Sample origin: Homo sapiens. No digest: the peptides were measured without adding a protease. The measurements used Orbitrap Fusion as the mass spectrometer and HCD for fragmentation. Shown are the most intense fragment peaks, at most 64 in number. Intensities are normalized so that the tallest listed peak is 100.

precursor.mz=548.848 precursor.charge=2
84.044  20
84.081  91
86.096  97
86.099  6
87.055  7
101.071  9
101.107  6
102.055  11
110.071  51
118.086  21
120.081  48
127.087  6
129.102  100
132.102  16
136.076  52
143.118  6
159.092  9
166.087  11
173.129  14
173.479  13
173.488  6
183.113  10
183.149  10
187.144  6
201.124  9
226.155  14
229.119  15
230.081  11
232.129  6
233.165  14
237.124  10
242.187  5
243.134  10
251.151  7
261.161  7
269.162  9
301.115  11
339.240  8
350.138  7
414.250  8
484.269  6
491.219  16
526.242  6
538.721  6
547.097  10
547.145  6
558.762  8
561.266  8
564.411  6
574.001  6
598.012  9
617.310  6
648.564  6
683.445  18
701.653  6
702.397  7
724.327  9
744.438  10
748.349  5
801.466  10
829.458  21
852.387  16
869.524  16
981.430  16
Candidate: KVWPKLLNV (confidence 0.90)
Chemical formula: C54H89N13O11; Bond coverage: 4 of 8; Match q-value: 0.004; Protein: TBC1 domain family member 20 (TBC1D20, Q96BZ9); Protein positions: 68-76; Organism: Homo sapiens
Peak labels:
y(1) 118.086
y(2) 232.129
y(6) 683.445
y(7) 869.524
b(3) 414.250
a(1) 101.107
immonium K-17 84.081
immonium L/I 86.096
immonium N 87.055
immonium W 159.092